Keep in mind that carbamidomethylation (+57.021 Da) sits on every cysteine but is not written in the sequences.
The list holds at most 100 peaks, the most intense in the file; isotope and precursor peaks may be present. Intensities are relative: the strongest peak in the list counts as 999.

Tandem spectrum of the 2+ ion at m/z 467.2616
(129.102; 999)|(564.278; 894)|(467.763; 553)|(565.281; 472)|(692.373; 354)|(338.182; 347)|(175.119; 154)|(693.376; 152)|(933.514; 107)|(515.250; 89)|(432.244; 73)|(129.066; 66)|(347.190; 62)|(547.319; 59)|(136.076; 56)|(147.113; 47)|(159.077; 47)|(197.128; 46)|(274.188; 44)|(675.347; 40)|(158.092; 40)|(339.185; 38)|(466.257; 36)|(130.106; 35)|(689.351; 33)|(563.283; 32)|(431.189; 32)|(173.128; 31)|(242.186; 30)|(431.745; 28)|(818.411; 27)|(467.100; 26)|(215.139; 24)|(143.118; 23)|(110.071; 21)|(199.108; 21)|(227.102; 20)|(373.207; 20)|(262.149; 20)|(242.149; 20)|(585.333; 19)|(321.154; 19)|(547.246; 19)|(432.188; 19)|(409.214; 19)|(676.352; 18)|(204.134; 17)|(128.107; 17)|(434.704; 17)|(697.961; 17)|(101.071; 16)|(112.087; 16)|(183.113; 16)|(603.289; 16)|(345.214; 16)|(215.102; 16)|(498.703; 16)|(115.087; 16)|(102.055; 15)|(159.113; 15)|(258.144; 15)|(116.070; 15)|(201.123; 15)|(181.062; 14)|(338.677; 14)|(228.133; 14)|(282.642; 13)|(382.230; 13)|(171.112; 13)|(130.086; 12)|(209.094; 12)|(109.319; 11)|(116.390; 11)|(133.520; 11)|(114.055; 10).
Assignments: {"175.119": "y_1 +R", "338.182": "y_2 +Y", "564.278": "y_4 +PE", "282.642": "y_4++", "692.373": "y_5 +K", "431.745": "y_7++ +GI", "129.066": "b_2 +AG", "242.149": "b_3 +I", "158.092": "y_1-NH3", "321.154": "y_2-NH3", "547.246": "y_4-NH3", "675.347": "y_5-NH3", "101.071": "a_2", "933.514": "p", "143.118": "internal GI-CO", "171.112": "internal GI", "199.108": "internal PE-CO", "209.094": "internal PE-H2O", "227.102": "internal PE", "242.186": "internal IK", "102.055": "imm(E)", "112.087": "imm(R-NH3)", "136.076": "imm(Y)", "339.185": "y_2 isotope", "565.281": "y_4 isotope", "676.352": "y_5-NH3 isotope", "693.376": "y_5 isotope"}
Possible peptides:
  AGIKPEYR (very strong)
PTMs: none
Theoretical neutral mass: 932.5080 Da
Precursor error: +0.7 ppm
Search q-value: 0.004
Protein match: MIP05510p (CG12973, Q9VP43)
Order taken from the database: P5-E6

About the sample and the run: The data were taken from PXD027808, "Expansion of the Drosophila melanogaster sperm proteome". The sample was prepared from Drosophila melanogaster. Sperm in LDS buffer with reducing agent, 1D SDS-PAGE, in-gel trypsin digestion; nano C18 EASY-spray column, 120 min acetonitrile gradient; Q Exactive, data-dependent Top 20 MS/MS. Experimental condition: strain: w1118; material: sperm from seminal vesicles; time: 7 days old; medium: cornmeal medium. Proteolytic enzyme: trypsin. Spectra from Q Exactive.